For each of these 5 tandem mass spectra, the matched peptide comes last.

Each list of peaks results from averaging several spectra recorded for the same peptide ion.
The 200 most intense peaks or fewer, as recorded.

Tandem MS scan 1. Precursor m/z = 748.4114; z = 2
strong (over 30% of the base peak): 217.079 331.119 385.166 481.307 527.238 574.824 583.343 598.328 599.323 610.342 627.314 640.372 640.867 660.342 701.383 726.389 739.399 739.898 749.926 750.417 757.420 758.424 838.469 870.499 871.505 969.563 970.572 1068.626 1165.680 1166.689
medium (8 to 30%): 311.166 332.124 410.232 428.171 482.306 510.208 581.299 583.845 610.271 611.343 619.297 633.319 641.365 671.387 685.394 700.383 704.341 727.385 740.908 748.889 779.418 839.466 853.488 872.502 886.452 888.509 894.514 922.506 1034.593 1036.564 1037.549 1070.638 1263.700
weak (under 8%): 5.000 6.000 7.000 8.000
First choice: SENPVVLFEHVLL
Reliability: 99%
PTMs: none
Fragment annotation: {"870.499": "y(7)", "739.399": "b(7)", "331.119": "b(3)", "969.563": "y(8)", "871.505": "y(7) iso1", "970.572": "y(8) iso1", "1165.680": "y(10)", "1166.689": "y(10) iso1", "527.238": "b(5)", "757.420": "y(6)", "217.079": "b(2)", "583.343": "y(10)^2", "640.372": "y(11)^2", "758.424": "y(6) iso1", "640.867": "y(11)^2 iso1", "610.342": "y(5)", "481.307": "y(4)", "1068.626": "y(9)", "641.365": "y(11)^2 iso2", "611.343": "y(5) iso1", "332.124": "b(3) iso1", "872.502": "y(7) iso2", "311.166": "int(NPV)", "886.452": "b(8)", "410.232": "int(NPVV)", "428.171": "b(4)", "510.208": "b(5)-NH3", "482.306": "y(4) iso1", "583.845": "y(10)^2 iso1"}

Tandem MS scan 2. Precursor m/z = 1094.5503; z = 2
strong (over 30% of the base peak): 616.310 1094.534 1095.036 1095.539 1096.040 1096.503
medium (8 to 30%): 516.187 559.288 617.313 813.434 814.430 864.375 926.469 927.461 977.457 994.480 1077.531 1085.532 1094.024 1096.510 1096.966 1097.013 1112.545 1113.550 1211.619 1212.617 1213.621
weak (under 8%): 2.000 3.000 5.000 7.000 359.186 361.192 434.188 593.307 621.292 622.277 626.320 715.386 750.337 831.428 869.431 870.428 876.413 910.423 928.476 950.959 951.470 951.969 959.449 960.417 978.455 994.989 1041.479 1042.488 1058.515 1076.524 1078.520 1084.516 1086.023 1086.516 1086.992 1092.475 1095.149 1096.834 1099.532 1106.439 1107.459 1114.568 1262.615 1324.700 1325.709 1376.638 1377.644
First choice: SISYGGGQNIVWNPVGPTWR
Reliability: 99%
PTMs: none
Fragment annotation: {"1095.036": "prec^2 iso1", "1095.539": "prec^2 iso2", "1094.534": "prec^2", "1096.040": "prec^2 iso3", "616.310": "y(5)", "926.469": "y(8)", "977.457": "b(10)", "1112.545": "y(9)", "927.461": "y(8) iso1", "617.313": "y(5) iso1", "994.480": "y(18)^2", "1212.617": "y(10) iso1", "1113.550": "y(9) iso1", "559.288": "y(4)", "1211.619": "y(10)", "1213.621": "y(10) iso2", "1085.532": "prec-H2O^2", "864.375": "b(9)", "951.470": "y(17)^2 iso1", "928.476": "y(8) iso2", "994.989": "y(18)^2 iso1", "1076.524": "b(11)", "869.431": "y(16)^2", "361.192": "y(2)", "1086.023": "prec-H2O^2 iso1", "750.337": "b(8)", "1262.615": "b(12)", "715.386": "y(6)", "960.417": "b(10)-NH3", "1377.644": "b(13) iso1", "959.449": "b(10)-H2O", "978.455": "b(10) iso1", "950.959": "y(17)^2", "951.969": "y(17)^2 iso2", "1325.709": "y(11) iso1", "1376.638": "b(13)", "622.277": "b(7)", "1058.515": "b(11)-H2O", "1324.700": "y(11)", "1042.488": "y(19)-NH3^2", "1086.516": "prec-H2O^2 iso2", "1114.568": "y(9) iso2"}

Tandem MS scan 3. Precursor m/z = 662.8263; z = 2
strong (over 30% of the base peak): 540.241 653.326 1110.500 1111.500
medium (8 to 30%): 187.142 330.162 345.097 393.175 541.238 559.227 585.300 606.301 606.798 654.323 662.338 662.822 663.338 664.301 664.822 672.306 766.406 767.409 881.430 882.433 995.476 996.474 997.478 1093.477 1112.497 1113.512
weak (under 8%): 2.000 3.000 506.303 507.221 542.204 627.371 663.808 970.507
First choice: TIDNDILFMDK
Reliability: 99%
PTMs: none
Fragment annotation: {"1110.500": "y(9)", "1111.500": "y(9) iso1", "653.326": "y(5)", "540.241": "y(4)", "1112.497": "y(9) iso2", "995.476": "y(8)", "881.430": "y(7)", "766.406": "y(6)", "654.323": "y(5) iso1", "393.175": "y(3)", "187.142": "a(2)", "662.822": "prec^2", "1113.512": "y(9) iso3", "541.238": "y(4) iso1", "767.409": "y(6) iso1", "345.097": "int(DND)", "330.162": "b(3)", "559.227": "b(5)", "882.433": "y(7) iso1", "996.474": "y(8) iso1", "997.478": "y(8) iso2", "1093.477": "y(9)-NH3", "672.306": "b(6)", "542.204": "b(5)-NH3", "507.221": "int(LFMD)"}

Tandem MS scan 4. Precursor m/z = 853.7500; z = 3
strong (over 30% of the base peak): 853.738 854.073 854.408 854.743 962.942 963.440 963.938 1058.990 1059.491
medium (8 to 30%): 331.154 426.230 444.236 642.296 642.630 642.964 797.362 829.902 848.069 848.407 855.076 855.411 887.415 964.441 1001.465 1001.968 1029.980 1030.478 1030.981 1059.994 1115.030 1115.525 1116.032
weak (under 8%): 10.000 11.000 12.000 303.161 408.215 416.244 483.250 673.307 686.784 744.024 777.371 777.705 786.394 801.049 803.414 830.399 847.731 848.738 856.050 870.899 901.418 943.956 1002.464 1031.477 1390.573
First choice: TGATLGGDLDSSTGC[Carbamidomethyl]IHLSDLNQVK
Reliability: 90%
PTMs: carbamidomethylation on C15
Fragment annotation: {"854.073": "prec^3 iso1", "853.738": "prec^3", "854.408": "prec^3 iso2", "854.743": "prec^3 iso3", "444.236": "b(5)", "1115.525": "y(21)^2 iso1", "426.230": "b(5)-H2O", "1030.478": "y(19)^2 iso1", "848.407": "prec-H2O^3 iso2", "1029.980": "y(19)^2", "829.902": "y(15)^2", "848.069": "prec-H2O^3 iso1", "1116.032": "y(21)^2 iso2", "331.154": "b(4)", "1115.030": "y(21)^2", "887.415": "y(16)^2", "1001.968": "y(18)^2 iso1", "1030.981": "y(19)^2 iso2", "1001.465": "y(18)^2", "673.307": "b(8)", "847.731": "prec-H2O^3", "803.414": "y(7)", "786.394": "b(9)", "848.738": "prec-H2O^3 iso3", "777.371": "y(22)^3", "483.250": "b(6)-H2O", "777.705": "y(22)^3 iso1", "943.956": "y(17)^2", "1002.464": "y(18)^2 iso2", "1031.477": "y(19)^2 iso3", "416.244": "a(5)", "901.418": "b(10)", "830.399": "y(15)^2 iso1", "801.049": "y(23)^3", "303.161": "a(4)"}

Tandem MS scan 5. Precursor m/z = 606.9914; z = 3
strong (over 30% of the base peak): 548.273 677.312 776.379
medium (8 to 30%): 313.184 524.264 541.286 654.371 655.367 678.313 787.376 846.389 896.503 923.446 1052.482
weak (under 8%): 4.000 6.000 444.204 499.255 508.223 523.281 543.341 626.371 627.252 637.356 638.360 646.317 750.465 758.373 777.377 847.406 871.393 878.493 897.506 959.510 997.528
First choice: QALLDLIEFVESTNAR
Reliability: 99%
PTMs: none
Fragment annotation: {"677.312": "y(6)", "776.379": "y(7)", "548.273": "y(5)", "654.371": "b(6)", "678.313": "y(6) iso1", "541.286": "b(5)", "923.446": "y(8)", "524.264": "b(5)-NH3", "1052.482": "y(9)", "896.503": "b(8)", "313.184": "b(3)", "655.367": "b(6) iso1", "878.493": "b(8)-H2O", "758.373": "y(7)-H2O", "626.371": "a(6)", "777.377": "y(7) iso1", "897.506": "b(8) iso1", "637.356": "b(6)-NH3", "444.204": "y(4)-NH3", "523.281": "b(5)-H2O"}

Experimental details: Species: Zea mays. The peptide ions were fragmented by CID.